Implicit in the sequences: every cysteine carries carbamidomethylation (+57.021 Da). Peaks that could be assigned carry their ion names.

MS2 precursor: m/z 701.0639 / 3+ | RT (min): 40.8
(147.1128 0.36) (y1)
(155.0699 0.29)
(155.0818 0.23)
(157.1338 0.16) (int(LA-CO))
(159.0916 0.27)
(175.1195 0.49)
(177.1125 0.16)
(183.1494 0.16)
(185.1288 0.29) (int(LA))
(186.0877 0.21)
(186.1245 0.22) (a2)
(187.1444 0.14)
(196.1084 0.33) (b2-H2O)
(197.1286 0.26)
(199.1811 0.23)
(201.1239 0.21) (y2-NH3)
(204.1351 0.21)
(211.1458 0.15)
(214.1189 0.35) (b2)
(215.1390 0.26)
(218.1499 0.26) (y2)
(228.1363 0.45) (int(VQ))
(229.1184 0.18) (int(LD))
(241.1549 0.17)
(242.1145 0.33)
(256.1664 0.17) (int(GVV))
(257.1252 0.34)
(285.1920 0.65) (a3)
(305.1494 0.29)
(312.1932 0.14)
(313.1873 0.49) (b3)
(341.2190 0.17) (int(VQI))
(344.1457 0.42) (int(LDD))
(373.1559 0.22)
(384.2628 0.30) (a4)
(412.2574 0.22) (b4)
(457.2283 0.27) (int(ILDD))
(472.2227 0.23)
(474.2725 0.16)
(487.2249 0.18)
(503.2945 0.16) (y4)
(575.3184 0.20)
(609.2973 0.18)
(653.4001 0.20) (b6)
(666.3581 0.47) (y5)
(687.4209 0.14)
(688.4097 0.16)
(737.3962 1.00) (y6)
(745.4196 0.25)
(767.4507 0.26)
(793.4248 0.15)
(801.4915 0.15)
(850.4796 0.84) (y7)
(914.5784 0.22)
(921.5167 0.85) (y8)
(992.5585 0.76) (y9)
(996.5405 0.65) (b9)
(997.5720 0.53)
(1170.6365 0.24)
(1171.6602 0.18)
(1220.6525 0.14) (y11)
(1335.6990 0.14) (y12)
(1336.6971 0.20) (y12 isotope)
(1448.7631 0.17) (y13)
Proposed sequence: [Formyl]-KGVVQILDDLAALAYREAK, probability 0.90
Error: +5.7 ppm
Intensity explained: 59%
Bond coverage: 15 of 18
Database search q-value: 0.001
Source protein: Viral histone-like protein (hupB, A0A0K2GIF8)
Position in protein: 23-41
Organism: Nitrospira moscoviensis
Measured neutral mass: 2100.170 Da
Residues whose order the peaks leave open: K1-G2, Q5-I6, R16-E17

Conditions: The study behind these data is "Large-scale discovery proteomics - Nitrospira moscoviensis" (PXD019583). The sample was sourced from Nitrospira moscoviensis. Enzyme used for proteolysis: trypsin. Mass spectrometer used: Q Exactive.